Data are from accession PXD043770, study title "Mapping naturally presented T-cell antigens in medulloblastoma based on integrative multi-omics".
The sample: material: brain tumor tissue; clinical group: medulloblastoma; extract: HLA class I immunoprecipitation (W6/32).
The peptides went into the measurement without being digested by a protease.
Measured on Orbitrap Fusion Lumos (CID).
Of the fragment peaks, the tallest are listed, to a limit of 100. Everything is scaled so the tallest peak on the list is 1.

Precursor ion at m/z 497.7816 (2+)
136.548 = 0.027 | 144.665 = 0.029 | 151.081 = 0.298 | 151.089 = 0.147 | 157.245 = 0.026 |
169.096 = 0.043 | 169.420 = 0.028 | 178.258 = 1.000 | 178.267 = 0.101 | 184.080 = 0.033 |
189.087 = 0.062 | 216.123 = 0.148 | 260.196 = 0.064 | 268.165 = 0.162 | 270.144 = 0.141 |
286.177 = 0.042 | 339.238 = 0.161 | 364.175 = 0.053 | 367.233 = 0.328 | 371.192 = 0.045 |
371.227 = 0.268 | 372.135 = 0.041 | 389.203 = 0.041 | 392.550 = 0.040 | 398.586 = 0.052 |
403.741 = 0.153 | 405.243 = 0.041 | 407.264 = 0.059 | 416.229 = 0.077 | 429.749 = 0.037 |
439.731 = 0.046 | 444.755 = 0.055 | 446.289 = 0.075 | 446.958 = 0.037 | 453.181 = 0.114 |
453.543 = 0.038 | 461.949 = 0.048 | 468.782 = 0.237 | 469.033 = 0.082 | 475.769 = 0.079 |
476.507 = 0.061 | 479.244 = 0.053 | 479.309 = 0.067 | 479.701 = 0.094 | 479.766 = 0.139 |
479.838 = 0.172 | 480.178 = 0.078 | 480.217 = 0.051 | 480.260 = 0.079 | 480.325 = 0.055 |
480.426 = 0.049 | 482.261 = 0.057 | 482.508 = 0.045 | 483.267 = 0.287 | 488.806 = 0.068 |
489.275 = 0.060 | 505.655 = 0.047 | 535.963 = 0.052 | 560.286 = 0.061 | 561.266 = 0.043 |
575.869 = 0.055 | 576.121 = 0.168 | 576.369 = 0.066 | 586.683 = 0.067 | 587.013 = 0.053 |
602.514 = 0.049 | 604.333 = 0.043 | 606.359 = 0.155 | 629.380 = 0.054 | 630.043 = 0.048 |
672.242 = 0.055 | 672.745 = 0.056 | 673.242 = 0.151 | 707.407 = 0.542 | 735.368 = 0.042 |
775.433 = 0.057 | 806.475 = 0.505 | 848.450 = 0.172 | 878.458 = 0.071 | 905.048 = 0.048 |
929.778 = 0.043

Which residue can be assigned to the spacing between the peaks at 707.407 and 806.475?
The match is valine (V): gap 99.068, residue mass 99.068.

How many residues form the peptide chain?
9 amino acid residues.

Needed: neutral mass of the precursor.
That works out to 993.549 Da: (m/z − 1.00728) × 2.

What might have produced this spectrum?
STVTQAFLK, firm

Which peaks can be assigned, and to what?
b2 (189.087), y2 (260.196), b3-H2O (270.144), b4-H2O (371.192), b4 (389.203), y7++ (403.741), y3 (407.264), y5 (606.359), y6 (707.407), b7 (735.368), y7 (806.475), b8 (848.450)